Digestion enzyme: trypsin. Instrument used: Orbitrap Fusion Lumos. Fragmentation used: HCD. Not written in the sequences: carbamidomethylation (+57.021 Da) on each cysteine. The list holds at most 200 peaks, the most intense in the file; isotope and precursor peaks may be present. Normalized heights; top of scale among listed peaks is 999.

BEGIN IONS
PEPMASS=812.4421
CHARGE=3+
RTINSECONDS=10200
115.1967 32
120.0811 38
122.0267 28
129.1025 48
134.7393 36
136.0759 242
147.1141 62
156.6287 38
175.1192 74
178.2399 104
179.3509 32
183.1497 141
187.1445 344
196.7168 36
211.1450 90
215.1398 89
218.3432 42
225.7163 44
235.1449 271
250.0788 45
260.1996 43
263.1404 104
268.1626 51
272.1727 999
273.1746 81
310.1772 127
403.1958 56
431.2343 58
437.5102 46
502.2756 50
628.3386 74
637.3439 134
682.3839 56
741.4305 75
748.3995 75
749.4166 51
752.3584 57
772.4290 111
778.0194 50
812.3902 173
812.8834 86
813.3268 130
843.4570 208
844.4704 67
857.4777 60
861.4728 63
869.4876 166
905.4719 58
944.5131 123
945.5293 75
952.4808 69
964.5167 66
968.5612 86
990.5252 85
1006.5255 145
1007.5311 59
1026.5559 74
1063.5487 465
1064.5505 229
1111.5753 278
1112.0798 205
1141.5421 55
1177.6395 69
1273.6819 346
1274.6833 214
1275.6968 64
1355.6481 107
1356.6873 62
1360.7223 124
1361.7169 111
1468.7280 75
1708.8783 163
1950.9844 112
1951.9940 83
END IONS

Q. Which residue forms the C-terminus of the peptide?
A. K, that is, lysine.

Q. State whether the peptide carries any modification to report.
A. No modification to report.

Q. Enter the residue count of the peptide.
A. Residue count: 22.

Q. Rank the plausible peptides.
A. VYSAVDLLTLSPLGYASYLVYK - 99%

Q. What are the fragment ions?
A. 129.10 y1-H2O; 136.08 Y immonium; 147.11 y1; 235.14 a2; 263.14 b2; 310.18 y2; 403.20 b4-H2O; 502.28 b5-H2O; 628.34 y11-H2O²⁺; 637.34 y11²⁺; 748.40 b7; 772.43 y6; 843.46 y7; 861.47 b8; 944.51 b9-H2O; 1006.53 y8; 1007.53 y8 13C; 1063.55 y9; 1064.55 y9 13C; 1273.68 y11; 1274.68 y11 13C; 1275.70 y11 13C2; 1360.72 y12; 1361.72 y12 13C

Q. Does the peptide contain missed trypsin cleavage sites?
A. No missed sites.